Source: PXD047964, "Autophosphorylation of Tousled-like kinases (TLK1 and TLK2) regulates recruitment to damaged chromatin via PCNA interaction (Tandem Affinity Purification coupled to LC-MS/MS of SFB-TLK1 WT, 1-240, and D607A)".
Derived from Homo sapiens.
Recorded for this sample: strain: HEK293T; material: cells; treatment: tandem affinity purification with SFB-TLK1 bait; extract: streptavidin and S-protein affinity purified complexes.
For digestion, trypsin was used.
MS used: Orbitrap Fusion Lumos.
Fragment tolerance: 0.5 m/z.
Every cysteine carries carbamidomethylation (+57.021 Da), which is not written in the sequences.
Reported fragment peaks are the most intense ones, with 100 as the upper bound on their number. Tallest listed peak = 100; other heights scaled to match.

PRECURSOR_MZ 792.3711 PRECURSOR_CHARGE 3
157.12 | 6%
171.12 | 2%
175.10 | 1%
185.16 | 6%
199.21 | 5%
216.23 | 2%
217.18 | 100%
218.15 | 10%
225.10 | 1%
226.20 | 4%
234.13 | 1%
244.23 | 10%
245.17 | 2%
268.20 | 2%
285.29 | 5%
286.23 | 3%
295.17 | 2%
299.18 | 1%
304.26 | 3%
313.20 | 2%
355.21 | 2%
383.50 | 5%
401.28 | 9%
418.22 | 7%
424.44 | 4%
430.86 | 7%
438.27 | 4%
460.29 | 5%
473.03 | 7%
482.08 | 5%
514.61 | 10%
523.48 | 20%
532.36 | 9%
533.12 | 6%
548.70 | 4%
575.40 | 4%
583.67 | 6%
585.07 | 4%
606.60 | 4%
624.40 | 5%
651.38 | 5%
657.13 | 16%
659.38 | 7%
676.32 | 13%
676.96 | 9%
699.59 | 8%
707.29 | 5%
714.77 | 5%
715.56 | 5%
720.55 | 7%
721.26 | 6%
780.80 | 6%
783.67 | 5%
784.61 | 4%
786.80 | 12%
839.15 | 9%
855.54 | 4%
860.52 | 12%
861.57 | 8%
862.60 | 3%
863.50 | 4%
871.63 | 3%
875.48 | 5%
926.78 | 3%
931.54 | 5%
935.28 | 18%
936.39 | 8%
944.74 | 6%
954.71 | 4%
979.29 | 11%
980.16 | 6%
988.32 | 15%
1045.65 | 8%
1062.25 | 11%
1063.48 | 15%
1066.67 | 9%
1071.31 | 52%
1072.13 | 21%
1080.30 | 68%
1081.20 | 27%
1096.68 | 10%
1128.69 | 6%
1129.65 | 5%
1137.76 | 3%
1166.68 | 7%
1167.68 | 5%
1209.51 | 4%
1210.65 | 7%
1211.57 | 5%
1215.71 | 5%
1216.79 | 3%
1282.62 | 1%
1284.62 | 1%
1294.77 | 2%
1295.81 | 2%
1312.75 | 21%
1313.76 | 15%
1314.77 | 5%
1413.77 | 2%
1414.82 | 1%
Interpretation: SPQNSHSHSTPSSSVRPNSPSPT
Match confidence: almost certain
Lower-ranked matches: -
PTMs: none; Elemental formula: C96H151N33O38; Calculated mass: 2374.0898 Da; Precursor error: +0.7 ppm; Share of listed intensity explained: 51%; Bond coverage: 14 of 22; Source protein: Serine/threonine-protein kinase tousled-like 1 (TLK1, Q9UKI8); Location: 170-192; Organism: Homo sapiens; Specificity: one end was not made by the enzyme; Order not fixed by the main ion series: S1-P2, N4-S5, S7-H8, S12-V15, P17-N18, P22-T23
Marked peaks: [(185.16, "b2"), (199.21, "y2-H2O"), (217.18, "y2"), (285.29, "a3"), (304.26, "y3"), (313.20, "b3"), (401.28, "y4"), (438.27, "b8++"), (523.48, "b10-H2O++"), (532.36, "b10++"), (651.38, "b6"), (657.13, "y13++"), (786.80, "prec-H2O+++"), (839.15, "b16++"), (855.54, "y8"), (875.48, "b8"), (931.54, "y18++"), (944.74, "b18++"), (979.29, "b19-H2O++"), (988.32, "b19++"), (1063.48, "b10"), (1071.31, "b21-H2O++"), (1080.30, "b21++"), (1215.71, "y12"), (1216.79, "y12 13C"), (1312.75, "y13"), (1313.76, "y13 13C"), (1413.77, "y14"), (1414.82, "y14 13C")]